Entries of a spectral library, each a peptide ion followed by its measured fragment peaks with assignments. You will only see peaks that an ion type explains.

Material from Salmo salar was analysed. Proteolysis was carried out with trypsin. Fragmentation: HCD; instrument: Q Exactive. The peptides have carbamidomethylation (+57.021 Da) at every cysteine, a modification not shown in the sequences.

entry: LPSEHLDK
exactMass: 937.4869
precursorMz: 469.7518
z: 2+
mass: [102.0558, 110.0717, 129.1024, 130.0864, 147.1130, 157.0970, 183.1496, 185.0922, 211.1441, 223.1557, 251.1509, 262.1394, 336.1299, 354.1402, 364.6819, 366.1791, 375.2247, 404.2039, 413.2092, 451.1928, 467.2246, 512.2845, 536.2817, 564.2815, 641.3230, 679.3041, 710.3447, 728.3580, 807.3969, 825.4099]
rel_int: [3, 18, 24, 15, 24, 5, 13, 8, 5, 3, 9, 10, 4, 9, 5, 5, 8, 13, 100, 9, 7, 14, 5, 10, 8, 15, 7, 45, 3, 31]
ann: ["E immonium", "H immonium", "y1-H2O", "y1-NH3", "y1", "internal-PS-CO", "a2", "internal-PS", "b2", "internal-HL-CO", "internal-HL", "y2", "internal-SEH-H2O", "internal-SEH", "y6++", "internal-HLD", "y3", "y7-H2O++", "y7++", "internal-PSEH", "internal-SEHL", "y4", "a5", "b5", "y5", "internal-PSEHLD", "y6-H2O", "y6", "y7-H2O", "y7"]
Estimated confidence: 99%

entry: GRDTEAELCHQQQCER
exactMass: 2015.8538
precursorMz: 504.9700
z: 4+
mass: [101.0711, 102.0552, 110.0714, 133.0430, 173.0919, 175.1188, 189.0866, 197.1033, 201.0863, 217.0813, 298.0971, 304.1603, 329.1556, 402.2072, 412.1913, 430.2032, 464.1937, 493.2188, 531.2505, 559.2458, 564.7269, 573.2291, 575.2231, 592.2479, 602.2912, 621.2598, 629.7697, 630.2796, 685.2878, 703.2812, 720.3026, 741.3195, 759.3258, 831.3351, 848.3676, 985.4173]
rel_int: [15, 84, 70, 31, 22, 59, 78, 20, 32, 53, 50, 14, 24, 26, 29, 46, 47, 53, 24, 100, 32, 62, 16, 31, 14, 13, 34, 78, 38, 20, 30, 14, 42, 21, 65, 20]
ann: ["Q immonium", "E immonium", "H immonium", "C(cam) immonium", "internal-EA-CO", "y1", "internal-DT-CO", "b2-NH3", "internal-EA", "internal-DT", "internal-CH", "y2", "b3", "a4", "b4-H2O", "b4", "y3", "y7++", "a5", "b5", "y8-NH3++", "y8++", "y4-NH3", "y4", "a6", "y9-NH3++", "y9++", "b6", "y10-H2O++", "y5-NH3", "y5", "b7-H2O", "b7", "y6-NH3", "y6", "y7"]
Estimated confidence: 99%